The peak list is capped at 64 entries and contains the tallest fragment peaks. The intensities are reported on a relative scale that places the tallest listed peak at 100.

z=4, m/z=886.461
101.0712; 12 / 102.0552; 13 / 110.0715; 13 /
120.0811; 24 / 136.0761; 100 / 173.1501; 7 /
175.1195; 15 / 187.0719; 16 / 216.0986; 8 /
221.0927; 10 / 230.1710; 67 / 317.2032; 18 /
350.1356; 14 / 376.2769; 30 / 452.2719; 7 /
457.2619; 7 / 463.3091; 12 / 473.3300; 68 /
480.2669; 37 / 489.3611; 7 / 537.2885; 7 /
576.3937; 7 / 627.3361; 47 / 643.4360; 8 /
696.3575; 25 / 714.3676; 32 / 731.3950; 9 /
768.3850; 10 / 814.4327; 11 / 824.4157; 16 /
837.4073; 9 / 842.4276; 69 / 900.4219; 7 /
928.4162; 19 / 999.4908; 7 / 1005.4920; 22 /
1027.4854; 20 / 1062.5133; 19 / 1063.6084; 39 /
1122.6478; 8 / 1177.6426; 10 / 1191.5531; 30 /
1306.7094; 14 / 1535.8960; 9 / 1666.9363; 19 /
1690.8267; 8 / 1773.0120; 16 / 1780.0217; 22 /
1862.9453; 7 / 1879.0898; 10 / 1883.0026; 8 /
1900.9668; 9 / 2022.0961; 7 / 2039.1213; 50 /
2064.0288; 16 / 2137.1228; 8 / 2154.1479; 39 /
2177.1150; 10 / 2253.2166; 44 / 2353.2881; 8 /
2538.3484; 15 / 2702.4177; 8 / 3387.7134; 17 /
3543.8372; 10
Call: (+229.16)-SYFSQYGEVVDC(+57.02)VIMK(+229.16)DK(+229.16)TTNQSR
Confidence in the match: confident
Other contenders: n/a
Calculated mass: 3541.8154 Da; Share of listed intensity explained: 69%; Bonds covered: 17 of 23; From protein: DAZ-associated protein 1 (DAZAP1, Q96EP5); Taxon: Homo sapiens; Precursor neutral mass: 3541.815 Da; Order not fixed by the main ion series: K16-D17, K18-S23
Fragment matches: imm Q (101.07), imm E (102.06), imm F (120.08), imm Y (136.08), y_1+ (175.12), GE internal (187.07), SQ internal (216.10), YG internal (221.09), whole tag (230.17), b_1+ (317.20), YGE internal (350.14), a_2+ (452.27), b_2+ (480.27), b_3+ (627.34), b_4-H2O+ (696.36), b_4+ (714.37), a_5+ (814.43), b_5-H2O+ (824.42), b_5+ (842.43), b_6+ (1005.49), b_7+ (1062.51), y_7+ (1063.61), b_8+ (1191.55), y_9+ (1535.90), y_10+ (1666.94), y_11+ (1780.02), y_12+ (1879.09), y_13-NH3+ (2022.10), y_13+ (2039.12), y_14-NH3+ (2137.12), y_14+ (2154.15), y_15+ (2253.22), y_18+ (2538.35)

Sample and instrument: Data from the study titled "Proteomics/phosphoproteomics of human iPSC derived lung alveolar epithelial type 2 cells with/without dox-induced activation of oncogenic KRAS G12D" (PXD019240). Sample source (organism): Homo sapiens. Experimental condition: strain: iPSC line with NKX2-1 GFP and SFTPC tdTomato reporters; material: iPSC-derived alveolar epithelial type 2 cells; genotype: doxycycline-inducible KRAS G12D in AAVS1; extract: whole proteome; tmt mix: doxycycline vs vehicle. The digesting enzyme was trypsin. Recorded on Q Exactive HF-X. Note that fragments of known charge are reported as if singly charged.